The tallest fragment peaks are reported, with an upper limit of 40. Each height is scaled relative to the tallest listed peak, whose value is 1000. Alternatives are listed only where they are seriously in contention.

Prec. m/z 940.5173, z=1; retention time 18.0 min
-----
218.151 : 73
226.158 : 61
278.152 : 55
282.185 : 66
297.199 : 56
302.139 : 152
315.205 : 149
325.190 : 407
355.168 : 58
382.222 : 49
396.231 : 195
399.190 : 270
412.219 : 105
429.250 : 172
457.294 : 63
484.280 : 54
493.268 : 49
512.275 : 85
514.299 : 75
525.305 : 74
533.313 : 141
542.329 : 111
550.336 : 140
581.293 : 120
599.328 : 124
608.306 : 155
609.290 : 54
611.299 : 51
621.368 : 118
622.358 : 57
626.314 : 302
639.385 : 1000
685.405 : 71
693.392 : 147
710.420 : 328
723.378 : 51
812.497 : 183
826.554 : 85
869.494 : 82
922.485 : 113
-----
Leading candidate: TEAPLNPKA
ID confidence: 99%
Mods: none
Calculated monoisotopic mass: 939.5025 Da
Matched intensity: 77%
Neutral mass: 939.510 Da
Order not shown by the fragments: T1-E2, K8-A9
Peak identities: 639.385 y6 | 325.190 int(PLN) | 710.420 y7 | 626.314 b6 | 399.190 b4 | 396.231 int(APLN) | 429.250 y4 | 608.306 b6-H2O | 302.139 b3 | 315.205 y3 | 693.392 y7-NH3 | 550.336 int(PLNPK) | 922.485 prec-H2O | 542.329 y5 | 412.219 y4-NH3 | 512.275 b5 | 525.305 y5-NH3 | 218.151 y2 | 282.185 int(APL) | 226.158 int(PK) | 622.358 y6-NH3 | 297.199 y3-H2O | 484.280 a5 | 609.290 b6-NH3 | 723.378 b7

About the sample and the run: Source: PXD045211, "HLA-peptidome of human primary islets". The sample was sourced from Homo sapiens. Recorded for this sample: material: pancreatic islets; clinical group: non-diabetic donor; treatment: none (untreated); extract: HLA class I-bound peptides (W6/32 immunoprecipitation). The peptides were not produced by a protease digestion step. Recorded on timsTOF SCP.